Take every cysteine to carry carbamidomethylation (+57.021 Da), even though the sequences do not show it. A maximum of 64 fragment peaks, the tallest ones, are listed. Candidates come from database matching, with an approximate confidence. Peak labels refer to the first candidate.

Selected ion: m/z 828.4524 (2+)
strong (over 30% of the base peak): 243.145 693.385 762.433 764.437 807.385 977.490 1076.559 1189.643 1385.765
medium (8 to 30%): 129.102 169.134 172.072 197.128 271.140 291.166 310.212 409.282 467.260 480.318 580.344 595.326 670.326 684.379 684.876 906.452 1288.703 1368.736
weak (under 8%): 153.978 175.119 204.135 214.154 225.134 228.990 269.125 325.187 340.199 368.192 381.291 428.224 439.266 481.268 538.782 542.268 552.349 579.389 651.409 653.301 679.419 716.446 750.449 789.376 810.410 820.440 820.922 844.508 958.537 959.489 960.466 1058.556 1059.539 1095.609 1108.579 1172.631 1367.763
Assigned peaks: [(129.102, "y1-18"), (169.134, "int. VP-28"), (172.072, "b3"), (197.128, "int. VP"), (204.135, "y2"), (243.145, "a4"), (271.140, "b4"), (291.166, "y3"), (310.212, "int. PVL"), (340.199, "a5"), (368.192, "b5"), (409.282, "int. VPVL"), (428.224, "y4"), (439.266, "a6"), (467.260, "b6"), (480.318, "int. PVLVA"), (538.782, "y10^2"), (542.268, "y5"), (552.349, "a7"), (579.389, "int. PVLVAV"), (580.344, "b7"), (595.326, "y11^2"), (653.301, "y6-17"), (670.326, "y6"), (679.419, "b8"), (684.379, "y13-18^2"), (684.876, "y13-17^2"), (693.385, "y13^2"), (750.449, "b9"), (789.376, "y7-18"), (807.385, "y7"), (906.452, "y8"), (959.489, "y9-18"), (960.466, "y9-17"), (977.490, "y9"), (1058.556, "y10-18"), (1059.539, "y10-17"), (1076.559, "y10"), (1189.643, "y11"), (1288.703, "y12"), (1367.763, "y13-18"), (1368.736, "y13-17"), (1385.765, "y13")]
ID: GGGVPVLVAVHQNHSGK
Est. probability: 99%
Mods: none | Molecular formula: C72H118N24O21 | Matched intensity: 79% | Bond coverage: 13 of 16 | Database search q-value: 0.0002 | Neutral mass: 1654.890 Da

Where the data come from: Recorded for this sample: organism: Metallosphaera javensis and Candidatus Micrarchaeota ARM-1; material: whole cells; treatment: co-culture with symbiont ARM-1. Digest: trypsin. Setup: Orbitrap Exploris 480, HCD.